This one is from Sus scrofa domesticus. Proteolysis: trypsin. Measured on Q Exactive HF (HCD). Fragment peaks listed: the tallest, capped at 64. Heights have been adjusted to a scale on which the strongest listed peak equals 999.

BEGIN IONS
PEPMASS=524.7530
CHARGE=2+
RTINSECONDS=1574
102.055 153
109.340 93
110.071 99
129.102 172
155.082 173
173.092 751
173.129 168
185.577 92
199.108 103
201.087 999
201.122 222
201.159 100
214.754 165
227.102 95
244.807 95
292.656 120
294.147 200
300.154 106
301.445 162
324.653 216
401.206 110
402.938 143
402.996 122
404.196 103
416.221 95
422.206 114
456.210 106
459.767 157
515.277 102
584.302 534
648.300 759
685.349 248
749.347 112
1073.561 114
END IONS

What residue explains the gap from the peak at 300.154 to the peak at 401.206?
Here the gap is 101.052, a match for threonine (T) with its residue mass of 101.048.

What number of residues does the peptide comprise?
Length: 9 residues.

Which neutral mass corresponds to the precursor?
Using (m/z − 1.00728) × 2, the mass is 1047.491 Da.

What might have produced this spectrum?
AEVTPEQM(ox)K (99%)

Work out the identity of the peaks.
102.055 -> immonium E, 129.102 -> y1-H2O+, 173.092 -> a2+, 173.129 -> int(VT-CO), 199.108 -> int(TP), 201.087 -> b2+, 201.122 -> int(VT), 227.102 -> int(PE), 292.656 -> y5-CH4SO++, 294.147 -> y2+, 300.154 -> b3+, 324.653 -> y5++, 401.206 -> b4+, 404.196 -> y3-H2O+, 422.206 -> y3+, 456.210 -> int(TPEQ), 584.302 -> y5-CH4SO+, 648.300 -> y5+, 685.349 -> y6-CH4SO+, 749.347 -> y6+

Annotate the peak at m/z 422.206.
m/z 422.206 = y3+; the last 3 residues (QMK), charge 1+.

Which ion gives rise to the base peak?
The peak at m/z 201.087 is the ion b2+, which here means the first 2 residues (AE), charge 1+.

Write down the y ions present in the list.
y2, y3, y5 and y6.

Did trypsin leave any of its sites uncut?
The peptide contains none.